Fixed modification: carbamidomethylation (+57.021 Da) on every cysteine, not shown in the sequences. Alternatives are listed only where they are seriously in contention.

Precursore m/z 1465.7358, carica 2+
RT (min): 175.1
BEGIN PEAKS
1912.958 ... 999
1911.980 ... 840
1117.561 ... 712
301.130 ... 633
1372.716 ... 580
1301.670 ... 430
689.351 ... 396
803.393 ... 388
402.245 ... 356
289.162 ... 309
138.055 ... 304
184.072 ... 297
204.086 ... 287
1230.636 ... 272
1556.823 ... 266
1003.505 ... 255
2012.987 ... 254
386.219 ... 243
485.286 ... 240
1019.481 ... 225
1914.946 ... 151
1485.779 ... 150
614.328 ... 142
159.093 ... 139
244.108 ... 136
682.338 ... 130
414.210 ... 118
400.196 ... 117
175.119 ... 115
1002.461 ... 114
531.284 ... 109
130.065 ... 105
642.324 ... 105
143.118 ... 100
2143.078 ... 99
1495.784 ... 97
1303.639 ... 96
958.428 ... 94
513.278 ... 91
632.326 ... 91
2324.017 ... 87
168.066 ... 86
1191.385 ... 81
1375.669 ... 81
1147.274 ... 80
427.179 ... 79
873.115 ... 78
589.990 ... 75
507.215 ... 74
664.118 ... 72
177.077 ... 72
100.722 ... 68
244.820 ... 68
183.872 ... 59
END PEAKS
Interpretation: GWGIVEFETPEEALAAINSLNGTELGGR, probability 0.99
Modified residues: none; Chemical formula: C129H200N34O44; Error: +3.8 ppm; Share of listed intensity explained: 66%; From protein: RRM domain-containing protein (D9Q98_002171, A0A9D4TVV3); Species: Chlorella vulgaris; Neutral mass: 2929.457 Da; Residues the ladder does not order: G1-W2, F7-E8, P10-E12, S19-L20
Peak labels:
mz,ion
1911.98,y19+
1117.56,y11+
301.13,b3+
1372.72,y14+
1301.67,y13+
689.35,y7+
803.39,y8+
402.25,y4+
289.16,y3+
1230.64,y12+
1556.82,y16+
1003.51,y10+
2012.99,y20+
386.22,a4+
485.29,a5+
1019.48,b9+
1485.78,y15+
614.33,y6-H2O+
159.09,imm(W)
244.11,b2+
414.21,b4+
175.12,y1+
531.28,y5+
642.32,b6+
513.28,b5+
632.33,y6+
427.18,PEEA internal

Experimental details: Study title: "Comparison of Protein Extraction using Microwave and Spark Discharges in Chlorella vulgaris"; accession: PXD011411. The sample is from Chlorella vulgaris. The study compares protein extraction from the green alga Chlorella vulgaris by classical microwave treatment and by a self-developed spark discharge (plasma), and looks at protein modifications to judge which method is gentler. Proteins were recovered from the supernatant and the pellet, processed either directly after treatment or after 2 h incubation on ice. Sample conditions: material: whole cells; treatment: spark discharge; extract: pellet; time: directly processed. Protein digestion was performed with trypsin. Spectra were acquired by HCD fragmentation; the instrument was Q Exactive.